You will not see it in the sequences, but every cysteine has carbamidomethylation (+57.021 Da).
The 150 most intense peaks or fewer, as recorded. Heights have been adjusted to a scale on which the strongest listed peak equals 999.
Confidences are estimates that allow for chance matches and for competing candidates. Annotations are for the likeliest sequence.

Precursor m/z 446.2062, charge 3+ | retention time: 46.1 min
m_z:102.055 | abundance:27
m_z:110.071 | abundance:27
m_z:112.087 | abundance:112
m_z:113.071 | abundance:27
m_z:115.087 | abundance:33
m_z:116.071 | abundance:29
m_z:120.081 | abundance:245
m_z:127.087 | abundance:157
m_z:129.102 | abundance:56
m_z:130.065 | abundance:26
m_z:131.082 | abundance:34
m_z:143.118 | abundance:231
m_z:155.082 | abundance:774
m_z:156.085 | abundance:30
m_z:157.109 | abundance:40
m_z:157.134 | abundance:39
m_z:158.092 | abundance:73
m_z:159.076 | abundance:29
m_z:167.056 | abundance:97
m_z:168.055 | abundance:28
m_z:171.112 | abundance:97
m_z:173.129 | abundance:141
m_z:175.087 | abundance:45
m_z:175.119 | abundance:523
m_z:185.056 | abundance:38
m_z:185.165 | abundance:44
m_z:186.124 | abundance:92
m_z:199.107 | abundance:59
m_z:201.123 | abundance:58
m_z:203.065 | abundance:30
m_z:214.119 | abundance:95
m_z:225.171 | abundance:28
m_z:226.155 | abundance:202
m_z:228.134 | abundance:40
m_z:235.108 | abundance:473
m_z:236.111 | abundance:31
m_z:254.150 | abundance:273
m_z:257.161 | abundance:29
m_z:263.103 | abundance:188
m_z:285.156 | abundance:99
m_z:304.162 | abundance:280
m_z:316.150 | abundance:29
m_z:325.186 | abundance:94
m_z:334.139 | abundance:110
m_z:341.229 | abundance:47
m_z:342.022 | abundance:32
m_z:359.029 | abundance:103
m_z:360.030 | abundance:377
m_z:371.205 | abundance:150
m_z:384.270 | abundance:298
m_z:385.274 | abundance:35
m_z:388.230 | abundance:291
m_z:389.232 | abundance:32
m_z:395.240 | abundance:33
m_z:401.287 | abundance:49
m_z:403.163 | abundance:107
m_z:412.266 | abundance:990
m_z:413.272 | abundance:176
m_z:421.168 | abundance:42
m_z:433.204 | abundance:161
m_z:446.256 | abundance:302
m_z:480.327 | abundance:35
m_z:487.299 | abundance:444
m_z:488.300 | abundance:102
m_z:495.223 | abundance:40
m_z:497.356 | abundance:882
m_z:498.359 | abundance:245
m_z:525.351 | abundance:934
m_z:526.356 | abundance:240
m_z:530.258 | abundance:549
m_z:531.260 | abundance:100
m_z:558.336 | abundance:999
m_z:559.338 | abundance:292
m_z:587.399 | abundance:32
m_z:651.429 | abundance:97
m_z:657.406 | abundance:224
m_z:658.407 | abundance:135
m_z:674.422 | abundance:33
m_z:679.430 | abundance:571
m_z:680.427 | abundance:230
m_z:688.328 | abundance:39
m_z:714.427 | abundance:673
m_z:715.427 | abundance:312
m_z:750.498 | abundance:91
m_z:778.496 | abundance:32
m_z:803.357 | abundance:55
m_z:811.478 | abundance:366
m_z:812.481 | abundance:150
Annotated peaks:
* 102.055 = immonium E
* 112.087 = immonium R-NH3
* 120.081 = immonium F
* 157.109 = y1-H2O+
* 158.092 = y1-NH3+
* 175.119 = y1+
* 235.108 = a2+
* 236.111 = a2+ M+1
* 263.103 = b2+
* 304.162 = y2+
* 316.150 = SID internal
* 334.139 = b3+
* 403.163 = b4-H2O+
* 421.168 = b4+
* 433.204 = y3+
* 530.258 = y4+
* 531.260 = y4+ M+1
* 688.328 = y6+
* 803.357 = y7+
Top hit: DFASIDSAPEER - 99%
Mods: none
Molecular formula: C56H85N15O23
Matched intensity: 19%
Order not shown by the fragments: D1-F2, S7-A8
Another precursor seems to contribute: RLAAIPGVAVNVR, charge 3, m/z 445.95; its peaks: b3+ 341.229, y3+ 388.230, b4+ 412.266, y4+ 487.299, b5+ 525.351, y5+ 558.336, y6+ 657.406, b7+ 679.430, y7+ 714.427, b8+ 778.496, y8+ 811.478

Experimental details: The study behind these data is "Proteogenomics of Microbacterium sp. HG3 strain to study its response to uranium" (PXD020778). The biological material was derived from Microbacterium sp. Conditions of this sample: strain: HG3. Proteins were digested with trypsin. Recorded on Q Exactive HF.